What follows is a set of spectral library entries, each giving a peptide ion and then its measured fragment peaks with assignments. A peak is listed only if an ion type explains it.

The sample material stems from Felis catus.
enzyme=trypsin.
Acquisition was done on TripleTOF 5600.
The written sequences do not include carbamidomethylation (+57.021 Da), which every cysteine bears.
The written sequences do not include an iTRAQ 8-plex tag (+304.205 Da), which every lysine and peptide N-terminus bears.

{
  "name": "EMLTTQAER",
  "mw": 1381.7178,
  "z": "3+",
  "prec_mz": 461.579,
  "mz": [104.052,158.091,173.092,175.119,197.127,201.085,215.139,230.113,287.135,301.150,304.161,305.211,329.145,358.175,375.199,406.257,434.251,485.247,486.233,503.258,537.297,565.292,587.278,604.307,650.382,678.391,705.358,761.417,818.430],
  "rel_int": [0.063,0.057,0.032,0.191,0.016,0.024,0.016,0.054,0.052,0.024,0.039,0.044,0.017,0.048,0.147,0.078,1.000,0.028,0.105,0.150,0.128,0.457,0.016,0.217,0.026,0.029,0.244,0.017,0.048],
  "annotation": ["immonium M","y1-NH3","internal AE-CO","y1","internal LT-H2O","internal AE","internal LT","internal TQ","y2-NH3","internal TQA","y2","tag ion","internal QAE","y3-NH3","y3","a1","b1","y4-H2O","y4-NH3","y4","a2","b2","y5-NH3","y5","a3","b3","y6","b4-H2O","y7"]
}
Probability: 99%

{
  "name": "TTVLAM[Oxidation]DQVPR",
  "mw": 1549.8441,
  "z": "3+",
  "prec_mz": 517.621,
  "mz": [175.119,244.093,255.145,272.171,371.243,406.257,479.313,482.271,489.294,499.302,507.304,578.379,588.356,606.377,614.325,719.461,761.350,768.403,790.509,832.391,881.489],
  "rel_int": [0.419,0.207,0.530,0.715,0.163,0.614,0.105,0.212,0.877,0.758,1.000,0.212,0.335,0.886,0.417,0.244,0.096,0.752,0.110,0.106,0.425],
  "annotation": ["y1","internal DQ","y2-NH3","y2","y3","b1","a2","y4-NH3","b2-H2O","y4","b2","a3","b3-H2O","b3","y5","b4","y6","y7-CH4SO","b5","y7","y8-CH4SO"]
}
Probability: 99%

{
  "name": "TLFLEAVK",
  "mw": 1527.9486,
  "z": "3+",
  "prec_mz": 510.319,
  "mz": [305.211,406.256,451.314,491.352,501.334,519.336,550.386,621.433,638.421,666.409,750.462,779.485,908.539],
  "rel_int": [0.145,0.371,1.000,0.072,0.187,0.683,0.178,0.099,0.163,0.730,0.067,0.187,0.185],
  "annotation": ["tag ion","b1","y1","a2","b2-H2O","b2","y2","y3","a3","b3","y4","b4","b5"]
}
Probability: 99%